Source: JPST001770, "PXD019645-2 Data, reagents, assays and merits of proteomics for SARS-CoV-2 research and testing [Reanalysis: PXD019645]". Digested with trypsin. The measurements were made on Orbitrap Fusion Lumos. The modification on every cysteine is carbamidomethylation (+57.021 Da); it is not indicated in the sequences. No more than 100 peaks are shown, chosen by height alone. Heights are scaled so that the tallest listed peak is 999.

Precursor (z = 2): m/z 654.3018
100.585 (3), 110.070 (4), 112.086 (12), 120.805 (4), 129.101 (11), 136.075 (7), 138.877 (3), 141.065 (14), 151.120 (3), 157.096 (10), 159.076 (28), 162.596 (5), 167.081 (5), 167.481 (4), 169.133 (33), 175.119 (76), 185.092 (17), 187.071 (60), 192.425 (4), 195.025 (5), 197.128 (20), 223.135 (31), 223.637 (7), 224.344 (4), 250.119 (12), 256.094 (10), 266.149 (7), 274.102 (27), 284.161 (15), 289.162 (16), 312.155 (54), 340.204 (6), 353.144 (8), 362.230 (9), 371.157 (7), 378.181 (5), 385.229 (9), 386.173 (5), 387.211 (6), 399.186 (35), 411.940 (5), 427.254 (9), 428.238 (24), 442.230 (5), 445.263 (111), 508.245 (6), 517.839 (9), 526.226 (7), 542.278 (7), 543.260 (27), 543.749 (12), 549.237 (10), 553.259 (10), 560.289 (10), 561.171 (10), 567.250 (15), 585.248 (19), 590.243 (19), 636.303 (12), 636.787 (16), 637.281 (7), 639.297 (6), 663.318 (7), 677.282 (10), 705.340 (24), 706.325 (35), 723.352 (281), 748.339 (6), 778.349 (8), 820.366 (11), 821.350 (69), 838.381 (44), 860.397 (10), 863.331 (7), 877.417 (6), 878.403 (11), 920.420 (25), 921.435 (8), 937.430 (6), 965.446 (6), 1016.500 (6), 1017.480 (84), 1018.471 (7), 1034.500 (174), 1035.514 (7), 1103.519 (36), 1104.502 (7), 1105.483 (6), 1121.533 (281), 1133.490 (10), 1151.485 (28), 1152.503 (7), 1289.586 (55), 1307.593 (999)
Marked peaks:
175.119 y1 +R
445.263 y4 +GGR
560.289 y5 +D
723.352 y6 +Y
838.381 y7 +D
1034.500 y9 +PV
1121.533 y10 +S
187.071 b2 +GE
274.102 b3 +S
371.157 b4 +P
585.248 b6 +VD
1133.490 b11
567.250 b11++
427.254 y4-H2O
428.238 y4-NH3
542.278 y5-H2O
543.260 y5-NH3
705.340 y6-H2O
706.325 y6-NH3
820.366 y7-H2O
821.350 y7-NH3
920.420 y8-NH3
1017.480 y9-NH3
1103.519 y10-H2O
1104.502 y10-NH3
256.094 b3-H2O
353.144 b4-H2O
159.076 a2
1105.483 a11
1307.593 parent
157.096 internal-SP-CO
167.081 internal-SP-H2O
169.133 internal-PV-CO
185.092 internal-SP
197.128 internal-PV
266.149 internal-SPV-H2O
284.161 internal-SPV
312.155 internal-PVD
399.186 internal-SPVD
590.243 internal-PVDYD
112.086 immonium R-NH3
136.075 immonium Y
Candidates, best first:
#1 GESPVDYDGGRR (confidence 99%)
Formula: C53H82N18O21
Explained intensity: 85%
Backbone bonds with an ion: 8 of 11
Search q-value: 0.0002
Precursor neutral mass: 1306.589 Da